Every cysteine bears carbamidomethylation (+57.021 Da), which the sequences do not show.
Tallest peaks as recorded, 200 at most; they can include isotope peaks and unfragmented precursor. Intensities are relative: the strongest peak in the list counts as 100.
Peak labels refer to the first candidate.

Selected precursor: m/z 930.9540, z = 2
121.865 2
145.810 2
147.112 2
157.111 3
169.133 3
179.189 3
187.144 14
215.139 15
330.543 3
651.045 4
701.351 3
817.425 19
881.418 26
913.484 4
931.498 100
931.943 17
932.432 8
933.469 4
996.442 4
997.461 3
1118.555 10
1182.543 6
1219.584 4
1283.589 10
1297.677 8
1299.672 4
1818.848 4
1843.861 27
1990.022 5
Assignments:
| m/z | ion |
|---|---|
| 881.42 | y7 |
| 996.44 | y8 |
| 1182.54 | y10 |
| 1283.59 | y11 |
| 215.14 | b2 |
| 187.14 | a2 |
Peptide: TLLSYTSVDPDLM(ox)SFR
Match confidence: fairly confident, 90%
Modified residues: oxidation on M13
Monoisotopic mass: 1859.8975 Da
Share of listed intensity explained: 24%
Cleavages seen: 5 of 15
Source protein: Transport and Golgi organization protein 1 isoform X1 (LOC113497733, A0A7E5VY16)
Species: Trichoplusia ni
Precursor neutral mass: 1859.893 Da
Order not fixed by the main ion series: T1-L2, L3-Y5, S7-V8, P10-R16

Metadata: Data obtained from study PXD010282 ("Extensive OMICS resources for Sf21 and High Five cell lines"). Species in the dataset: Spodoptera frugiperda and Trichoplusia ni. Experimental condition: strain: High Five; material: cells; extract: tryptic peptides, high pH reversed-phase prefractionated; method: MaxQuant Andromeda peak list, HCD FTMS. The proteins underwent trypsin digestion. Note that fragments of known charge are reported as if singly charged.